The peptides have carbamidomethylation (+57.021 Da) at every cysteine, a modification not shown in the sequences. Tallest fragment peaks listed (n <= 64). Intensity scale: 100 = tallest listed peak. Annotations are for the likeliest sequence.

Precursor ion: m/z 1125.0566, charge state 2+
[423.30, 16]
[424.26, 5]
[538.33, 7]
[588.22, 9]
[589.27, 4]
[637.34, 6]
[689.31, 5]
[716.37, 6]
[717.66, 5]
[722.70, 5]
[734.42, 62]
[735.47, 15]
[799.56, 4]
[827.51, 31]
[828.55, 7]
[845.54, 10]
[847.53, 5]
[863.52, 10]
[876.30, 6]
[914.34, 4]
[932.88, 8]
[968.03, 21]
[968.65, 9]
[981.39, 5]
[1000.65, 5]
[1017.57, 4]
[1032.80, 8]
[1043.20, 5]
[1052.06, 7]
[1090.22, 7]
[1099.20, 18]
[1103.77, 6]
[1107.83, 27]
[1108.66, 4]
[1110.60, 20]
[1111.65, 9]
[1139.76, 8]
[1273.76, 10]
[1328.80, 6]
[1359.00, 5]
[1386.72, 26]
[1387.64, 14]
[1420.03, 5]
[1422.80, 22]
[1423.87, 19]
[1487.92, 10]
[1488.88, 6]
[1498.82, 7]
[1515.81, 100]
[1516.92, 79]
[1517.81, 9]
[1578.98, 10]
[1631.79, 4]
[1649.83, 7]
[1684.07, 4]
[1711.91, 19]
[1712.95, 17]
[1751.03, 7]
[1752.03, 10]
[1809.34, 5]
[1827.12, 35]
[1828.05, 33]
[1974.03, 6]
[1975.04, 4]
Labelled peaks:
y3	423.30
y3 M+1	424.26
y4	538.33
y5	637.34
y6-H2O	716.37
y6	734.42
y6 M+1	735.47
a8	799.56
b8	827.51
b8 M+1	828.55
y7-H2O	845.54
y7	863.52
y16^2	932.88
y17^2	968.03
y18^2	1032.80
b19^2	1052.06
b11	1110.60
b11 M+1	1111.65
y9	1139.76
b12	1273.76
b13	1386.72
b13 M+1	1387.64
y12	1422.80
y12 M+1	1423.87
b14-NH3	1498.82
b14	1515.81
b14 M+1	1516.92
y13	1578.98
y14-H2O	1631.79
y14	1649.83
b16	1711.91
b16 M+1	1712.95
y15	1751.03
b17	1827.12
b17 M+1	1828.05
b18	1974.03
b18 M+1	1975.04
Hits: {"GQEALTARPGEYLEPVDFEK": "99%"}
Formula: C100H153N25O34 | Monoisotopic mass: 2248.1012 Da | Precursor mass error: -1.1 ppm | Share of listed intensity explained: 78% | Bond coverage: 16 of 19 | Organism: Staphylococcus aureus | Measured neutral mass: 2248.099 Da | Residues the ladder does not order: G1-Q2, P9-E11

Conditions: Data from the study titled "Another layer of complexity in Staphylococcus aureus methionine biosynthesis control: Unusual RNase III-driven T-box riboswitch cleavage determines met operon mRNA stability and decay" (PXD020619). The sample under study is from Staphylococcus aureus subsp. aureus str. Newman. Proteins were cut into peptides with trypsin. Tandem mass spectra were obtained by CID. Expect fragment mass errors of up to 0.5 m/z.